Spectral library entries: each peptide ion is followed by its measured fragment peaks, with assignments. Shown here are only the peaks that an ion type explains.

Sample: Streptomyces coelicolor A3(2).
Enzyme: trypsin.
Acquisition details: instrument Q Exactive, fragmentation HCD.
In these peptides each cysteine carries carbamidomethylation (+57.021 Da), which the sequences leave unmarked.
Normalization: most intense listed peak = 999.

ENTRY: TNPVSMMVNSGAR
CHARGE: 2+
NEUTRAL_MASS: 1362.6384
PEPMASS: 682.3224
101.07 [38] (int(GA-CO)), 104.05 [47] (M immonium), 129.06 [153] (int(GA)), 158.09 [67] (y1-NH3)
169.13 [728] (int(PV-CO)), 175.12 [146] (y1), 191.08 [42] (int(SM-CO)), 197.13 [209] (int(PV))
199.07 [47] (b2-NH3), 216.10 [414] (b2), 219.08 [54] (int(SM)), 266.15 [107] (int(PVS-H2O))
284.16 [191] (int(PVS)), 303.17 [34] (y3), 313.15 [73] (b3), 350.12 [40] (int(SMM))
373.18 [34] (y4-NH3), 390.20 [49] (y4), 395.19 [34] (b4-NH3), 415.20 [33] (int(PVSM))
487.22 [50] (y5-NH3), 504.25 [154] (y5), 574.78 [34] (y11^2+), 603.32 [199] (y6)
734.35 [324] (y7), 865.39 [235] (y8), 935.40 [46] (y9-NH3), 952.42 [999] (y9)
1051.49 [182] (y10), 1148.54 [291] (y11)
Certainty: very strong